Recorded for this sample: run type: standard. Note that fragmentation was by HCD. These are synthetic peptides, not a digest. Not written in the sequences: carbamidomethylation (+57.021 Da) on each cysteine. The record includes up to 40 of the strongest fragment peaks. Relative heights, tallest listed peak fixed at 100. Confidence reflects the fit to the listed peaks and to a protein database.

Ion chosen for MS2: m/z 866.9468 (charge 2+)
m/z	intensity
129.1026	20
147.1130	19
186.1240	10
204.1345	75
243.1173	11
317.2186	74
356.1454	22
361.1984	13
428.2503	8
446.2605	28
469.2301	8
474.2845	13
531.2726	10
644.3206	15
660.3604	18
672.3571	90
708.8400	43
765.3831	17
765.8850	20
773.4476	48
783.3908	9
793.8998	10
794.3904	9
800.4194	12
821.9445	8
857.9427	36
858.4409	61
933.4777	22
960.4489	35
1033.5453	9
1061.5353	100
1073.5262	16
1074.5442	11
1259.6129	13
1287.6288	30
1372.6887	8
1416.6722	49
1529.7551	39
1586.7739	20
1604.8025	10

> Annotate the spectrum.
129.1026 -> y1-H2O, 147.1130 -> y1, 186.1240 -> y2-H2O, 204.1345 -> y2, 317.2186 -> y3, 356.1454 -> PEE internal, 361.1984 -> b3, 428.2503 -> y4-H2O, 446.2605 -> y4, 469.2301 -> PEEL internal, 474.2845 -> b4, 531.2726 -> b8 2+, 644.3206 -> b10 2+, 660.3604 -> b5, 672.3571 -> y6, 708.8400 -> b11 2+, 765.3831 -> b12 2+, 765.8850 -> b12 2+ isotope, 773.4476 -> b6, 783.3908 -> y7-NH3, 793.8998 -> b13 2+, 800.4194 -> y7, 857.9427 -> parent-H2O 2+, 858.4409 -> parent-NH3 2+, 933.4777 -> b7, 960.4489 -> y8, 1033.5453 -> a8, 1061.5353 -> b8, 1073.5262 -> y9, 1259.6129 -> y10, 1287.6288 -> b10, 1372.6887 -> y11, 1416.6722 -> b11, 1529.7551 -> b12, 1586.7739 -> b13

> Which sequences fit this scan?
FGRIWICQPEELGK, 99%

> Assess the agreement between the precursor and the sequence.
With a calculated m/z of 866.9456, the error comes to +1.4 ppm.